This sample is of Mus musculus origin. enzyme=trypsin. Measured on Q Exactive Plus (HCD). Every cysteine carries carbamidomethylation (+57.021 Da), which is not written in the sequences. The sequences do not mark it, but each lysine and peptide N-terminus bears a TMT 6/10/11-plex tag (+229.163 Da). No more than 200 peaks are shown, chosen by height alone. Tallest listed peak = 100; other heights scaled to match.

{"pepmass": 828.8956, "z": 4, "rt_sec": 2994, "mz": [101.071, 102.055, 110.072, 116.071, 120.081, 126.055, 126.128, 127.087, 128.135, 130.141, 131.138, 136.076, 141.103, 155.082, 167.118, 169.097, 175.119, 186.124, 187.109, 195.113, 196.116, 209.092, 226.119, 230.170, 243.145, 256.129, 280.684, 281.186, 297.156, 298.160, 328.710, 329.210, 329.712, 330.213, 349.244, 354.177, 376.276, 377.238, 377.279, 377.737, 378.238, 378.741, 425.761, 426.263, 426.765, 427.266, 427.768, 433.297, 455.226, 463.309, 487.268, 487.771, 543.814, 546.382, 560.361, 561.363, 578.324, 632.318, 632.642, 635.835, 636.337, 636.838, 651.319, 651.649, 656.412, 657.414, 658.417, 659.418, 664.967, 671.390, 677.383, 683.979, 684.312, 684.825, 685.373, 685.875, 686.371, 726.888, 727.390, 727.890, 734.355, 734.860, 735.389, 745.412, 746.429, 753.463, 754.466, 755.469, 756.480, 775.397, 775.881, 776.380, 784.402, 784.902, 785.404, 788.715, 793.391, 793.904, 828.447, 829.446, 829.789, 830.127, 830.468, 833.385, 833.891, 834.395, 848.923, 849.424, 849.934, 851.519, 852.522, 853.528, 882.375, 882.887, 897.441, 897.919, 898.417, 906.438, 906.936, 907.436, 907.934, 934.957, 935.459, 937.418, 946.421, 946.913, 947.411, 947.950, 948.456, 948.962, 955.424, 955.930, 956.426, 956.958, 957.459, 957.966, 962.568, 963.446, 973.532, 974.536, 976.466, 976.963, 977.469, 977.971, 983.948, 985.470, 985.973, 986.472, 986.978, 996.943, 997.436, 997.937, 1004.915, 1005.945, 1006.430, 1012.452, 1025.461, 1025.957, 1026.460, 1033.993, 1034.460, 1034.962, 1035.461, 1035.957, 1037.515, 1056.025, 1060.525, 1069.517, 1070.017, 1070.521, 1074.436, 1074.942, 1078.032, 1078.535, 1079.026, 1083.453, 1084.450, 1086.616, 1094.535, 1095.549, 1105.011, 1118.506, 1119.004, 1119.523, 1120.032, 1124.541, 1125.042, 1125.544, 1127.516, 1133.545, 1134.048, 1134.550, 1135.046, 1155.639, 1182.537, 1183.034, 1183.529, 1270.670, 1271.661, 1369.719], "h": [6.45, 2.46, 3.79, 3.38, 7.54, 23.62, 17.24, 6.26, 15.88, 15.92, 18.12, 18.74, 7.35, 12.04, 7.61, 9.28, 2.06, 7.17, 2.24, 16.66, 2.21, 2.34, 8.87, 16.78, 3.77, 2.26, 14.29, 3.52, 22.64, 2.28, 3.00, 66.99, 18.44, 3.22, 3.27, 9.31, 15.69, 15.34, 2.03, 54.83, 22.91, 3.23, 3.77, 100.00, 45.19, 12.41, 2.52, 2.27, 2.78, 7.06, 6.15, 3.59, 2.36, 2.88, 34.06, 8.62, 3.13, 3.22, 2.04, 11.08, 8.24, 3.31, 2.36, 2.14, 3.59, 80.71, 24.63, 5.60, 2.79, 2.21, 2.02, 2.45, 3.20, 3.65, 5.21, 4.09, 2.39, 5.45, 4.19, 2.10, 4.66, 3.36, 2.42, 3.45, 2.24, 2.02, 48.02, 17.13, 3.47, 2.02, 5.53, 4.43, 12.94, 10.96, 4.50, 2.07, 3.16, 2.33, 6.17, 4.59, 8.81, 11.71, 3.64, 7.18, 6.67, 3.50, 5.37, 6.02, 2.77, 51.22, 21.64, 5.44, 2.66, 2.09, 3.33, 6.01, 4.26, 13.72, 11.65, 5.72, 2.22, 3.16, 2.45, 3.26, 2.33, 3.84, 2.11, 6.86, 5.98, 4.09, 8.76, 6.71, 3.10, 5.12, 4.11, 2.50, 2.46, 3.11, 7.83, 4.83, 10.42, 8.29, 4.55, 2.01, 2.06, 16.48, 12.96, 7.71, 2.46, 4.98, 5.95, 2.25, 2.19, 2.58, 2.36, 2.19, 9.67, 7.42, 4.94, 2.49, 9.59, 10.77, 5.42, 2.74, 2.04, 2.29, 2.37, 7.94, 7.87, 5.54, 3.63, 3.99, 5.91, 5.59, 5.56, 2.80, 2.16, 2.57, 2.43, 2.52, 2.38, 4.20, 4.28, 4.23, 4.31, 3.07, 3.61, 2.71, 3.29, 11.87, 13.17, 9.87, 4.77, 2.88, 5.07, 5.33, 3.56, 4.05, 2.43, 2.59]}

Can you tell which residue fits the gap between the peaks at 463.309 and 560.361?
The step is 97.052; proline (P) has residue mass 97.053 and matches it.

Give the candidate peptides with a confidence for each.
FPVREDLS(+79.97)DVT(+79.97)DEDTGPAQPPPPSK
Posterior probability: 99%

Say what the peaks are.
376.276 -> y1, 463.309 -> y2, 560.361 -> y3, 280.684 -> y3²⁺, 657.414 -> y4, 329.210 -> y4²⁺, 754.466 -> y5, 377.737 -> y5²⁺, 851.519 -> y6, 426.263 -> y6²⁺, 377.238 -> b1, 973.532 -> b6, 487.268 -> b6²⁺, 1086.616 -> b7, 543.814 -> b7²⁺, 684.825 -> b9²⁺, 734.355 -> b10²⁺, 882.375 -> b12²⁺, 1083.453 -> b16²⁺, 1155.639 -> b8-H3PO4, 578.324 -> b8-H3PO4²⁺, 1270.670 -> b9-H3PO4, 635.835 -> b9-H3PO4²⁺, 685.373 -> b10-H3PO4²⁺, 775.881 -> b11-H3PO4²⁺, 833.385 -> b12-H3PO4²⁺, 897.919 -> b13-H3PO4²⁺, 955.424 -> b14-H3PO4²⁺, 1005.945 -> b15-H3PO4²⁺, 1034.460 -> b16-H3PO4²⁺, 1074.436 -> b16-H2O²⁺, 1118.506 -> b18-H3PO4²⁺, 1182.537 -> b19-H3PO4²⁺, 349.244 -> a1, 127.087 -> int. GP-CO, 141.103 -> int. PA-CO, 155.082 -> int. GP, 167.118 -> int. PP-CO, 169.097 -> int. PA, 195.113 -> int. PP, 226.119 -> int. QP, 256.129 -> int. TGP, 297.156 -> int. PAQ, 354.177 -> int. GPAQ, 101.071 -> imm(Q), 102.055 -> imm(E), 120.081 -> imm(F), 230.170 -> intact tag, 126.128 -> tag reporter, 128.135 -> tag reporter, 130.141 -> tag reporter, 131.138 -> tag reporter, 196.116 -> int. PP isotope, 281.186 -> y3²⁺ isotope, 298.160 -> int. PAQ isotope, 329.712 -> y4²⁺ isotope, 330.213 -> y4²⁺ 2nd isotope, 377.279 -> y1 isotope, 378.238 -> y5²⁺ isotope, 378.741 -> y5²⁺ 2nd isotope, 426.765 -> y6²⁺ isotope, 427.266 -> y6²⁺ 2nd isotope, 427.768 -> y6²⁺ 3rd isotope, 487.771 -> b6²⁺ isotope, 561.363 -> y3 isotope, 636.337 -> b9-H3PO4²⁺ isotope, 636.838 -> b9-H3PO4²⁺ 2nd isotope, 658.417 -> y4 isotope, 659.418 -> y4 2nd isotope, 685.875 -> b10-H3PO4²⁺ isotope, 686.371 -> b10-H3PO4²⁺ 2nd isotope, 734.860 -> b10²⁺ isotope, 755.469 -> y5 isotope, 776.380 -> b11-H3PO4²⁺ isotope, 833.891 -> b12-H3PO4²⁺ isotope, 834.395 -> b12-H3PO4²⁺ 2nd isotope, 852.522 -> y6 isotope, 853.528 -> y6 2nd isotope, 898.417 -> b13-H3PO4²⁺ isotope, 955.930 -> b14-H3PO4²⁺ isotope, 956.426 -> b14-H3PO4²⁺ 2nd isotope, 974.536 -> b6 isotope, 1034.962 -> b16-H3PO4²⁺ isotope, 1035.461 -> b16-H3PO4²⁺ 2nd isotope, 1035.957 -> b16-H3PO4²⁺ 3rd isotope, 1074.942 -> b16-H2O²⁺ isotope, 1119.004 -> b18-H3PO4²⁺ isotope, 1183.034 -> b19-H3PO4²⁺ isotope, 1183.529 -> b19-H3PO4²⁺ 2nd isotope

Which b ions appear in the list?
b1, b6, b7, b9, b10, b12 and b16.

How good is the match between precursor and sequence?
The calculated m/z is 828.8924, so the error is +3.8 ppm.